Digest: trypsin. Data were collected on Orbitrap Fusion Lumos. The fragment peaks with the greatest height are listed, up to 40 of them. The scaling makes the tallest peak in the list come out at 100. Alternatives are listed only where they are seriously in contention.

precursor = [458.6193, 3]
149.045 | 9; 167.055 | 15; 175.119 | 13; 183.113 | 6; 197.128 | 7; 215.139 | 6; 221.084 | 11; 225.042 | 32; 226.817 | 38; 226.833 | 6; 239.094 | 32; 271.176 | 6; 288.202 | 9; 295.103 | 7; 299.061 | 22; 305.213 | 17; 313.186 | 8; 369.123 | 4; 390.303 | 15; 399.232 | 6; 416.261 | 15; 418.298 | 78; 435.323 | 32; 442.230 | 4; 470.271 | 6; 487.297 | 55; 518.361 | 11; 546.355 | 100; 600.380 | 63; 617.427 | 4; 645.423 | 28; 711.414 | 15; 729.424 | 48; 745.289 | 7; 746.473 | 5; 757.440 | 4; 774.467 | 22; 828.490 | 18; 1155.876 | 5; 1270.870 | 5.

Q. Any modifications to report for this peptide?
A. Yes - a TMTpro tag on the N-terminus.

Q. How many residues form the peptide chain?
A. A total of 9 residues.

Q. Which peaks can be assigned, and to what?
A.
175.119,y1 +R
288.202,y2 +L
416.261,y3 +Q
487.297,y4 +A
600.380,y5 +L
729.424,y6 +E
828.490,y7 +V
418.298,b1 +(+304.21)-L
546.355,b2 +Q
645.423,b3 +V
774.467,b4 +E
271.176,y2-NH3
399.232,y3-NH3
470.271,y4-NH3
711.414,y6-H2O
757.440,b4-NH3
390.303,a1
518.361,a2
617.427,a3
746.473,a4
313.186,int LAQ
442.230,int ELAQ
305.213,whole tag

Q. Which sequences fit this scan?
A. (+304.21)-LQVELAQLR
Confidence: 0.99

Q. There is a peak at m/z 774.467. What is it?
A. The ion observed at m/z 774.467 is b4. It represents the first 4 residues (LQVE), charge 1+.

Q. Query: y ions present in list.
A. y1, y2, y3, y4, y5, y6 and y7.